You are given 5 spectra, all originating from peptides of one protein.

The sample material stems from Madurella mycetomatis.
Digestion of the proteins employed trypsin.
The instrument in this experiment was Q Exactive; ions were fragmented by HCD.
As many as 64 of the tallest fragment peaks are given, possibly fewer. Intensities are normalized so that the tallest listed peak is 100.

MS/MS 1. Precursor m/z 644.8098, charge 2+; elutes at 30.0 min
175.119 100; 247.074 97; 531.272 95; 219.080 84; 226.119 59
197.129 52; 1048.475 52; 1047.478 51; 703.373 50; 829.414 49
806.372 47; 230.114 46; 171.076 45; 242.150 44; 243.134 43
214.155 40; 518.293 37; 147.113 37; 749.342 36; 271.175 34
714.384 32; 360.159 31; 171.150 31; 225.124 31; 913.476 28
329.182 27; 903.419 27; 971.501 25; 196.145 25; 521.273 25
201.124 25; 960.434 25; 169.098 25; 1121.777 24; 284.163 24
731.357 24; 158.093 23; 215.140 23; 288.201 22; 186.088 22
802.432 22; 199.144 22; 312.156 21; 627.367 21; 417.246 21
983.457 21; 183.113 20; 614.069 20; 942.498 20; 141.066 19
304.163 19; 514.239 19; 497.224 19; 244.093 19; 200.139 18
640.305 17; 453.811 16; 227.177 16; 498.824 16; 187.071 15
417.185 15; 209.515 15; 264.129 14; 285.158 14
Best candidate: QLSGPGSMPQMR
Posterior probability: 99%
Interpreted peaks: y1 = 175.119; y4 = 531.272; y6 = 749.342; y7 = 806.372; y8 = 903.419; y9 = 960.434; y10 = 1047.478; b2 = 242.150; b3 = 329.182; b10 = 983.457; y1-NH3 = 158.093; y3-NH3 = 417.185; y4-NH3 = 514.239; b2-NH3 = 225.124; b3-NH3 = 312.156; a2 = 214.155; y10 isotope = 1048.475

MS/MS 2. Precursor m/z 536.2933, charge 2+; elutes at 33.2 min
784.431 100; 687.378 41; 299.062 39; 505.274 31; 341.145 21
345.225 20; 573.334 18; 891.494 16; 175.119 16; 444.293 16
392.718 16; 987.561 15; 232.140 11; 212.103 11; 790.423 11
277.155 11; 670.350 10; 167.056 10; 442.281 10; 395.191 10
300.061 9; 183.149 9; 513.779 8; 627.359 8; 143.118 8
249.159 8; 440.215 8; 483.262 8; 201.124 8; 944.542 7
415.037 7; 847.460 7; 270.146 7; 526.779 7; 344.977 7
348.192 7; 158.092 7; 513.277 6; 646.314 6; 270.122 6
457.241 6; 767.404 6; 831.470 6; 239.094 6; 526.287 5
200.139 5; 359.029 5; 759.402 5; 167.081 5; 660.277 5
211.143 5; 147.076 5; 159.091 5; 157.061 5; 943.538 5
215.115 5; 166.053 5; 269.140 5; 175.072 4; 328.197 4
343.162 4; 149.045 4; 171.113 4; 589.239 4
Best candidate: SSLPNEVLGR
Posterior probability: 99%
Interpreted peaks: y1 = 175.119; y2 = 232.140; y3 = 345.225; y4 = 444.293; y5 = 573.334; y6 = 687.378; y7 = 784.431; y7++ = 392.718; b2 = 175.072; y1-NH3 = 158.092; y2-NH3 = 215.115; y3-NH3 = 328.197; y6-NH3 = 670.350; y7-NH3 = 767.404; b2-H2O = 157.061; b3-H2O = 270.146; a2 = 147.076; internal LG-CO = 143.118; internal LG = 171.113; internal LP-CO = 183.149; internal SL = 201.124; internal LP = 211.143; internal PN = 212.103; internal PNE = 341.145; internal NEV = 343.162; internal PNEV = 440.215

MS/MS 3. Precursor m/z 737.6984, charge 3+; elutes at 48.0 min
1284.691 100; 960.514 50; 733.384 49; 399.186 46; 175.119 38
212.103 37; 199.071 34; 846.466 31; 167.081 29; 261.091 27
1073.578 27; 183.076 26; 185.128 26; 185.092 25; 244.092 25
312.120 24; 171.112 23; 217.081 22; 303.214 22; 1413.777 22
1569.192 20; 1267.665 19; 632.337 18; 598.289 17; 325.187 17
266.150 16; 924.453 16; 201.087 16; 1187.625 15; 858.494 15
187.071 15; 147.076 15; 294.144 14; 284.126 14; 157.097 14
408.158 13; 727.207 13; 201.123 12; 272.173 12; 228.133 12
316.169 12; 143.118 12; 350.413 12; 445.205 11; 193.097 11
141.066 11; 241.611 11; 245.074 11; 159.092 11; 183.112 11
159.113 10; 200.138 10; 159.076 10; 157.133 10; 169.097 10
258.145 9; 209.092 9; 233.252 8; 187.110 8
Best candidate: (ac)-ASEPSVDAGAPNLNLTAEEKR
Posterior probability: 99%
Interpreted peaks: y1 = 175.119; y2 = 303.214; y5 = 632.337; y6 = 733.384; y7 = 846.466; y8 = 960.514; y10 = 1187.625; y11 = 1284.691; b2 = 201.087; y11-NH3 = 1267.665; b2-H2O = 183.076; b3-H2O = 312.120; internal DAG = 244.092; internal PNL = 325.187; internal PSVD = 399.186

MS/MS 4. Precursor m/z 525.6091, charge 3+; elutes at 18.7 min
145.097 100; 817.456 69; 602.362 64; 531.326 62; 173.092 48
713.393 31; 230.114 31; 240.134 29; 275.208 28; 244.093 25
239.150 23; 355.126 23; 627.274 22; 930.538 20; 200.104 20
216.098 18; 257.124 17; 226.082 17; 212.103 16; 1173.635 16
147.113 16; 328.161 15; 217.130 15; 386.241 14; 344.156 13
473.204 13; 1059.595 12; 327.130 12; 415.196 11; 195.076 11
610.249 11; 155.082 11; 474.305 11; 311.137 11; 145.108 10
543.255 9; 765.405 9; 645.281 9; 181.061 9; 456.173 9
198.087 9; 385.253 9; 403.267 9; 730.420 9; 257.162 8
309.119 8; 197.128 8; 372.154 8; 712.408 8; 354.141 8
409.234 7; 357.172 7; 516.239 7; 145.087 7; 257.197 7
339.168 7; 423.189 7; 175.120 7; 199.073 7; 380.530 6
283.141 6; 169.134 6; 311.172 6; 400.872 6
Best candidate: TATQNELSQAGAQKK
Posterior probability: 99%
Interpreted peaks: y1 = 147.113; y2 = 275.208; y3 = 403.267; y4 = 474.305; y5 = 531.326; y6 = 602.362; y7 = 730.420; y8 = 817.456; y8++ = 409.234; y9 = 930.538; y11 = 1173.635; b2 = 173.092; b5 = 516.239; b6 = 645.281; y2-H2O = 257.197; y3-H2O = 385.253; y3-NH3 = 386.241; y7-NH3 = 713.393; b2-H2O = 155.082; b6-H2O = 627.274; a2 = 145.097; internal SQ-H2O = 198.087; internal QA = 200.104; internal TQ-H2O = 212.103; internal SQ = 216.098; internal NE-H2O = 226.082; internal TQ = 230.114; internal NE = 244.093; internal QAG = 257.124; internal QK = 257.162; internal QAGA = 328.161; internal TQN = 344.156; internal QNE-H2O = 354.141; internal QNE = 372.154; internal ATQN = 415.196

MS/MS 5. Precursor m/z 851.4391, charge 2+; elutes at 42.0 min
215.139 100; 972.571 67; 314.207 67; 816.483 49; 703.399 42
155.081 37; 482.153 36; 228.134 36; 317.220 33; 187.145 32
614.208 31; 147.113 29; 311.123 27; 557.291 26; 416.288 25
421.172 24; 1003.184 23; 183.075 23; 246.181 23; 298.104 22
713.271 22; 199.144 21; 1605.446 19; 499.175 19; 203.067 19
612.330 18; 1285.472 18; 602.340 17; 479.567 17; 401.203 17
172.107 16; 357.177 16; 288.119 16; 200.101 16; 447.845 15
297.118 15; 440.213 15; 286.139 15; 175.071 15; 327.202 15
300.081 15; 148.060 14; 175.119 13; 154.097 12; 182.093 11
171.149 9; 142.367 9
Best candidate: QADSDNVGVITGEVAVK
Posterior probability: 99%
Interpreted peaks: y1 = 147.113; y2 = 246.181; y3 = 317.220; y4 = 416.288; y7 = 703.399; y8 = 816.483; y10 = 972.571; b2 = 200.101; b2-H2O = 182.093; b2-NH3 = 183.075; b3-H2O = 297.118; b3-NH3 = 298.104; b5-H2O = 499.175; b6-NH3 = 614.208; b7-NH3 = 713.271; a2 = 172.107; internal GEV = 286.139; internal TGE = 288.119; internal VIT = 314.207; internal GEVA = 357.177; internal ITGE = 401.203

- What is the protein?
  EH domain-containing and endocytosis protein 1 (MMYC01_202296, A0A175W8G0).

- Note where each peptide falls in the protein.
  ASEPSVDAGAPNLNLTAEEKR (2-22), QADSDNVGVITGEVAVK (30-46), SSLPNEVLGR (176-185), QLSGPGSMPQMR (262-273), TATQNELSQAGAQKK (547-561).

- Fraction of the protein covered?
  Of the 1288 residues in the protein, the peptides cover 75, or 6%.